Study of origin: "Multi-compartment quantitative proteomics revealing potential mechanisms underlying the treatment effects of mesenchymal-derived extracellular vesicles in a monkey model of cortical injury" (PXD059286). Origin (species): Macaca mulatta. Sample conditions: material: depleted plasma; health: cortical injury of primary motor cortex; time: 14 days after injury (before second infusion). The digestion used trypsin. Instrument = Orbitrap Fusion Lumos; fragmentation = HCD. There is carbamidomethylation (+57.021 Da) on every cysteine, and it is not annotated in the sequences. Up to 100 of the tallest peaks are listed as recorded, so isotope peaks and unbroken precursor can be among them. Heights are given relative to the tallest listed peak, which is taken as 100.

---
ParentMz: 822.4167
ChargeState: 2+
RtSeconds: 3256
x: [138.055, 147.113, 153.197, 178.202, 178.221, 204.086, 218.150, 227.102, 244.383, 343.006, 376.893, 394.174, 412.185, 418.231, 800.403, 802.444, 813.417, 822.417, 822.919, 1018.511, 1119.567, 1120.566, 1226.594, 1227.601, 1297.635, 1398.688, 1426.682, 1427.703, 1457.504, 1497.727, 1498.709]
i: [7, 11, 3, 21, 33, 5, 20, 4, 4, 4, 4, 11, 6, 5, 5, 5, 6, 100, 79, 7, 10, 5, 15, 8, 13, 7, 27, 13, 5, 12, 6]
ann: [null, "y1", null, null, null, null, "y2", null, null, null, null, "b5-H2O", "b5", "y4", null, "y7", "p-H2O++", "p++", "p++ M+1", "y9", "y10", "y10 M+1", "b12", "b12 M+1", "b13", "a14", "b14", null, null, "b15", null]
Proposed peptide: [-17.0265]-QVGSGITTDRVEAEAK, 99%
Molecular formula: C68H114N20O27; Monoisotopic mass: 1642.8162 Da; Precursor mass error: +1.6 ppm; Share of listed intensity explained: 75%; Neutral mass: 1642.819 Da; Order not shown by the fragments: Q1-G5, T8-D9, R10-E12